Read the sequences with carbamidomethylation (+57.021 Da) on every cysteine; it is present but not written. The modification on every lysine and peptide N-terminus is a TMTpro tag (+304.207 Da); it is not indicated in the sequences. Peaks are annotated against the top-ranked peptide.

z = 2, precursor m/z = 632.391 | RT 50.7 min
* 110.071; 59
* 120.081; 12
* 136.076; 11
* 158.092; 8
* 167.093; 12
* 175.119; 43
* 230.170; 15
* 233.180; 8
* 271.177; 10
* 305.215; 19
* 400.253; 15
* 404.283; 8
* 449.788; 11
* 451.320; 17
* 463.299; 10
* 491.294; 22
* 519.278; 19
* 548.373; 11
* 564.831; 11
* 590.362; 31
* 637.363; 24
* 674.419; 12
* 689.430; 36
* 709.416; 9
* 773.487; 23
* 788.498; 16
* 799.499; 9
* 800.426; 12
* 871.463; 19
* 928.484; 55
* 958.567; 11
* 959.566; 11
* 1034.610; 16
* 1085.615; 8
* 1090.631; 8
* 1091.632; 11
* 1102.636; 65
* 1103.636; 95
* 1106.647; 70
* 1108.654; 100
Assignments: y1 = 175.119 | y6 = 674.419 | y7 = 773.487 | b1 = 491.294 | b2 = 590.362 | b3 = 689.430 | b4 = 788.498 | y1-17 = 158.092 | y2-17 = 271.177 | b6-18 = 958.567 | a1 = 463.299 | cleaved tag = 305.215 | b6-18 isotope = 959.566
Putative IDs:
1) WVVVSTLR, 99%
Modifications: only the fixed ones
Share of listed intensity explained: 26%
Bonds covered: 5 of 7
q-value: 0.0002
Protein: BCAS3 microtubule associated cell migration factor (Bcas3, Q8CCN5)
Organism: Mus musculus
Residues whose order the peaks leave open: S5-L7

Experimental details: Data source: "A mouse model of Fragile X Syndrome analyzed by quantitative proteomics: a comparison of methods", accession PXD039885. The sample originates from Mus musculus. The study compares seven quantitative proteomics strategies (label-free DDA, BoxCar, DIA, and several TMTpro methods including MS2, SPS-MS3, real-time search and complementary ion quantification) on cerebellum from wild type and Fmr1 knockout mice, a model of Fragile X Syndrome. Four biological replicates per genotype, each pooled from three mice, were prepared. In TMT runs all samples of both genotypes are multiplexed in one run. The sample: material: cerebellum; tmt mix: wild type and Fmr1 knockout. Protein digestion was performed with trypsin. How were the spectra acquired? On Orbitrap Eclipse, using HCD.